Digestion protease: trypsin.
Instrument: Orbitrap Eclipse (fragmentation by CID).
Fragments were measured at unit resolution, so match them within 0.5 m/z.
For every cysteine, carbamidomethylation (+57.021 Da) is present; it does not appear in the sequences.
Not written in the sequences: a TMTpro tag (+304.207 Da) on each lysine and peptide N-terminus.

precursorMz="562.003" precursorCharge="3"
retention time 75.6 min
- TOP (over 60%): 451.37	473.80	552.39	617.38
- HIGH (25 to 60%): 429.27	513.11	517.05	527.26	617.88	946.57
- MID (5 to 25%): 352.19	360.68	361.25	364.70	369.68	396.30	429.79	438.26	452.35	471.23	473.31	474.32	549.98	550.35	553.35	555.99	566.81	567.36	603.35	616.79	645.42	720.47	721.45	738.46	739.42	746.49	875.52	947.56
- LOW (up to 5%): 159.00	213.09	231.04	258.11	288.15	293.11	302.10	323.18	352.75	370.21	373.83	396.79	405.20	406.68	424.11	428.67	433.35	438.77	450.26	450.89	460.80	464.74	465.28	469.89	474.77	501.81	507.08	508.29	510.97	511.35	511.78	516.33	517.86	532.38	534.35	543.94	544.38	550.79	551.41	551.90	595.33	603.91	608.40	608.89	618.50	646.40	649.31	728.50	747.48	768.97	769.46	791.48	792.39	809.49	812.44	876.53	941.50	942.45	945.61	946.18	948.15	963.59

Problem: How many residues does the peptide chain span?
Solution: The peptide has 9 residues.

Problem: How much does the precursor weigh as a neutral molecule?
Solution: From (m/z − 1.00728) × 3 we get 1682.987 Da.

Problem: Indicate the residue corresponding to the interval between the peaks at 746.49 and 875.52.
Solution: Here the gap is 129.03, a match for glutamate (E) with its residue mass of 129.04.

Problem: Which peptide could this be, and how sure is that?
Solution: QVLTEAWTK
Estimated confidence: 99%

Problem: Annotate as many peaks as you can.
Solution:
617.38,b8(2+) or a3
451.37,y1
552.39,y2
473.80,b6(2+)
946.57,b6
429.27,b5-H2O(2+)
438.26,b5(2+)
738.46,y3
720.47,y3-H2O
555.99,precursor-H2O(3+)
369.68,y3(2+)
947.56,b6 13C
875.52,b5
553.35,y2 13C
396.30,y4-H2O(2+)
645.42,b3
566.81,b7(2+)
452.35,y1 13C
746.49,b4
739.42,y3 13C
373.83,b4(2+)
876.53,b5 13C
791.48,y4-H2O
532.38,b2
159.00,imm W
534.35,y2-H2O
646.40,b3 13C
809.49,y4
747.48,b4 13C
792.39,y4-H2O 13C

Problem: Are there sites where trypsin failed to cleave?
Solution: No, none.